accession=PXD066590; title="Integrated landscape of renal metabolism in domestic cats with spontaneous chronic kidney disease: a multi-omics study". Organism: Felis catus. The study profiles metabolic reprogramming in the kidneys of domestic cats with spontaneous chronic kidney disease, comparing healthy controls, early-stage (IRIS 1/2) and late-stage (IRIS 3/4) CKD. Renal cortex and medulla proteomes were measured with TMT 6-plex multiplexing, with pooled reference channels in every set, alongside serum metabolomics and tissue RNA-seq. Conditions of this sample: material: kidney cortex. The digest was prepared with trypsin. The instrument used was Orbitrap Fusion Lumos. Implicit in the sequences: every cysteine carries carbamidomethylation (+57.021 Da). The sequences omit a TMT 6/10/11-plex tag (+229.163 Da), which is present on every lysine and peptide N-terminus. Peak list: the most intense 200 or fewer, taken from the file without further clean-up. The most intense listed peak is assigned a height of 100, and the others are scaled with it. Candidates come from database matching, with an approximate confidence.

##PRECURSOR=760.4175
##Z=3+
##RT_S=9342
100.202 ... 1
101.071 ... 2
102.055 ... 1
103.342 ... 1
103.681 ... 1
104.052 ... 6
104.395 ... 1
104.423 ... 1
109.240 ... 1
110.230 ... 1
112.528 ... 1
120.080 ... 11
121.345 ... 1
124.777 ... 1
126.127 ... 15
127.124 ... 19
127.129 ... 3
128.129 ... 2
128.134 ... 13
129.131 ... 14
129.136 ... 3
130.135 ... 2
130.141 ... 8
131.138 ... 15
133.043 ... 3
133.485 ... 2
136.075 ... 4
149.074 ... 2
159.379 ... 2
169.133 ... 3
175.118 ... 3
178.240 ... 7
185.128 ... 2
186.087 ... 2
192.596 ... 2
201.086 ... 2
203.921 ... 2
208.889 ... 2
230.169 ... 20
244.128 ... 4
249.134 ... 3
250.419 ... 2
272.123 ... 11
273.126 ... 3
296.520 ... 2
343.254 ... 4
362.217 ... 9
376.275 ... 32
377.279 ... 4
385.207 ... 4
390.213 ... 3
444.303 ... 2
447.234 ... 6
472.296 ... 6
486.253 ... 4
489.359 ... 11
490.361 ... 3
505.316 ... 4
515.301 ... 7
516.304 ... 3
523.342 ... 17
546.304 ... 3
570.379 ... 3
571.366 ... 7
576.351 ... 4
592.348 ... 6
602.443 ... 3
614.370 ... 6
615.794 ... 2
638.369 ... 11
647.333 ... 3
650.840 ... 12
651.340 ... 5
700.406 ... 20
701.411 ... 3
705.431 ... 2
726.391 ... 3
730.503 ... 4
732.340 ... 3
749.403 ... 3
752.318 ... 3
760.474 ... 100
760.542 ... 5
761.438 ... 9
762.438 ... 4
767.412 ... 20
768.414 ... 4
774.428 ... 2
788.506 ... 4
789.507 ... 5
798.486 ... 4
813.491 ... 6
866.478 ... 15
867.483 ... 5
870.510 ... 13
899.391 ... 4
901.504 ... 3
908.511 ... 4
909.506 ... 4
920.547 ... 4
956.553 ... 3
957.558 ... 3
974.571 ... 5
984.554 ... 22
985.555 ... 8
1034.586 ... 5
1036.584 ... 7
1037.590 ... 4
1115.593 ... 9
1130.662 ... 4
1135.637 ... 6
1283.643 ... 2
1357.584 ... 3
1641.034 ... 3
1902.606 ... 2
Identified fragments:
376.275 y1 +K
523.342 y2 +F
638.369 y3 +D
767.412 y4 +E
866.478 y5 +V
1036.584 y7 +GL
343.254 b1 +L
472.296 b2 +E
571.366 b3 +V
700.406 b4 +E
813.491 b5 +L
870.510 b6 +G
984.554 b7 +N
1115.593 b8 +M
749.403 y4-18
1283.643 b10-17
444.303 a2
956.553 a7
186.087 internal QG
101.071 immonium Q
102.055 immonium E
104.052 immonium M
120.080 immonium F
230.169 whole tag
126.127 reporter ion
127.124 reporter ion
127.129 reporter ion
128.129 reporter ion
128.134 reporter ion
129.131 reporter ion
129.136 reporter ion
130.135 reporter ion
130.141 reporter ion
131.138 reporter ion
377.279 y1+i
701.411 b4+i
768.414 y4+i
867.483 y5+i
957.558 a7+i
985.555 b7+i
1037.590 y7+i
Call: LEVELGNMQGLVEDFK
How sure: very high
Modified residues: only the fixed ones | Chemical formula: C96[13C]8H169N21[15N]2O31S | Precursor error: +1.0 ppm | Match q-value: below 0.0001 | Protein: Keratin, type II cytoskeletal 8 (KRT8, A0ABI8AMH6) | Location: 206-221 | Species: Felis catus | Neutral mass: 2278.231 Da | Residues the ladder does not order: G10-L11